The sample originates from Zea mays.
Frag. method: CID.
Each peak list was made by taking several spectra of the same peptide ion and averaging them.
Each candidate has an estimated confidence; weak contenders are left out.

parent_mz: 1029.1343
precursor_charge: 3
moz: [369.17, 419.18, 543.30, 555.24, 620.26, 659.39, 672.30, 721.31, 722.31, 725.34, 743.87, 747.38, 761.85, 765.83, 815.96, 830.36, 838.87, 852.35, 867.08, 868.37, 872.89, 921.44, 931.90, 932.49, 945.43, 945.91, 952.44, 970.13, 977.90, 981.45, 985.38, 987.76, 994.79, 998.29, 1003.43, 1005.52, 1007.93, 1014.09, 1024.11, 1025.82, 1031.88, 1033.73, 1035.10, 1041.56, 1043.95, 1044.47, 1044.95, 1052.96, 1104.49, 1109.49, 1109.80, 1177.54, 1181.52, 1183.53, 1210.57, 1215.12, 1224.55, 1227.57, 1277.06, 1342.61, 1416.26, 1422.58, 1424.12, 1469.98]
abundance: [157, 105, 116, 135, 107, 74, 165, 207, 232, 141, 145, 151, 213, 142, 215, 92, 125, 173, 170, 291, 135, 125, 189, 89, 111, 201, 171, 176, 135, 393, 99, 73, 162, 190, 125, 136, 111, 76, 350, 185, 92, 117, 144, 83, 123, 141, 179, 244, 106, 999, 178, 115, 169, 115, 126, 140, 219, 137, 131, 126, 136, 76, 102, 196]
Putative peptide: PAAEAERPGSSGSGSTSFWNQIFTSNEDR (0.90)
Modified residues: none
Elemental formula: C130H193N39O49
Calculated monoisotopic mass: 3084.3809 Da
Intensity explained: 38%
Residues the ladder does not order: P1-E4, A5-R7, P8-S15, T16-F18, E27-R29
Assignments:
b4: 369.17
y3: 419.18
y9++: 555.24
y5: 620.26
y6: 721.31
b7: 725.34
b18-NH3++: 830.36
b18++: 838.87
y7: 868.37
y14++: 872.89
b19++: 931.90
y8: 981.45
y18-H2O++: 1007.93
b21-H2O++: 1043.95
b21-NH3++: 1044.47
b21++: 1052.96
y9: 1109.49
b24-H2O++: 1224.55
b25++: 1277.06